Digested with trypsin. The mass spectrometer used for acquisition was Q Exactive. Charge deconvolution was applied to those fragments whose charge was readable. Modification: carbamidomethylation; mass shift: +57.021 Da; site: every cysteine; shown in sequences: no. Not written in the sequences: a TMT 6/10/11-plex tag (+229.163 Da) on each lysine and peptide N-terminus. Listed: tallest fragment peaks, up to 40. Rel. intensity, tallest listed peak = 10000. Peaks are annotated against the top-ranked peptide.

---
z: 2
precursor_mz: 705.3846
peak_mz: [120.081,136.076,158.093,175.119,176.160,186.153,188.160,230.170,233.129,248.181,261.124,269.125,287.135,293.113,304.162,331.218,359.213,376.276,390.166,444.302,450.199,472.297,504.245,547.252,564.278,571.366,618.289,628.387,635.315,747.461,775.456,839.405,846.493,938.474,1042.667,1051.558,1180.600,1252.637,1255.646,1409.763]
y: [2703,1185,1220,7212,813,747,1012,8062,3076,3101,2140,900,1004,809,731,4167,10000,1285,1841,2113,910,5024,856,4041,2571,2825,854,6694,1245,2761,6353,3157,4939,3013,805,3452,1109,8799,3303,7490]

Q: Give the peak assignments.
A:
120.081 → imm(F)
136.076 → imm(Y)
158.093 → y1-NH3
175.119 → y1
230.170 → intact tag
233.129 → int PY-CO
261.124 → int PY
287.135 → y2-NH3
293.113 → int YE
304.162 → y2
331.218 → a1
359.213 → b1
390.166 → int PYE
444.302 → a2
450.199 → y3-NH3
472.297 → b2
547.252 → y4-NH3
564.278 → y4
571.366 → b3
618.289 → y5-NH3
628.387 → b4
635.315 → y5
747.461 → a5
775.456 → b5
839.405 → y7
846.493 → b6
938.474 → y8
1051.558 → y9
1409.763 → prec

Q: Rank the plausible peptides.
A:
#1 EIVGFAPYER: 0.99